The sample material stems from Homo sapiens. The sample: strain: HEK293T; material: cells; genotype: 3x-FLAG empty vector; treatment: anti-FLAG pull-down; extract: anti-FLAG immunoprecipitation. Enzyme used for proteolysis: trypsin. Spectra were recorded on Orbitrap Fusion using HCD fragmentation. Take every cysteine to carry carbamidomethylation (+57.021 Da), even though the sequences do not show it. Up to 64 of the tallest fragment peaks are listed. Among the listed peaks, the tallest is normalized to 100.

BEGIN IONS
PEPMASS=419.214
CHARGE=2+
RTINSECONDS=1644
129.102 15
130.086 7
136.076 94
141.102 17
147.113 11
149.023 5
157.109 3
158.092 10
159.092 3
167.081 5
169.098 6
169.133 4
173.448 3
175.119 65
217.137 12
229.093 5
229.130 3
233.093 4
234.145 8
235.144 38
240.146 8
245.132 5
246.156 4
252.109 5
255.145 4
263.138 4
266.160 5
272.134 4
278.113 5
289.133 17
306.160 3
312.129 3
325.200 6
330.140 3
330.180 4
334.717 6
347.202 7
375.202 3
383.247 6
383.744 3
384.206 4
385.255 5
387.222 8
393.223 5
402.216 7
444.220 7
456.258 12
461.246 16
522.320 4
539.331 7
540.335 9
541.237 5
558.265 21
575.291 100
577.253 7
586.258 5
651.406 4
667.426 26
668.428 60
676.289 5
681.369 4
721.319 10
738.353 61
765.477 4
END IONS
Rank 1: VYNNTAR
Match probability: 99%
Alternatives: none close
Modifications: none; Elemental formula: C35H56N12O12; Intensity explained: 57%; Cleavages seen: 6 of 6; Protein: Ribonucleoside-diphosphate reductase large subunit (RRM1, P23921); Protein's organism: Homo sapiens; Observed mass: 836.413 Da; Order taken from the database: none
Fragment matches: Y immonium at 136.076; y1-18 at 157.109; y1-17 at 158.092; y1 at 175.119; int(NN) at 229.093; y2-17 at 229.130; a2 at 235.144; y2 at 246.156; b2 at 263.138; int(YN) at 278.113; int(NNT-18) at 312.129; int(NNT) at 330.140; y3-17 at 330.180; y3 at 347.202; y4-17 at 444.220; y4 at 461.246; y5-17 at 558.265; y5 at 575.291; y6-17 at 721.319; y6 at 738.353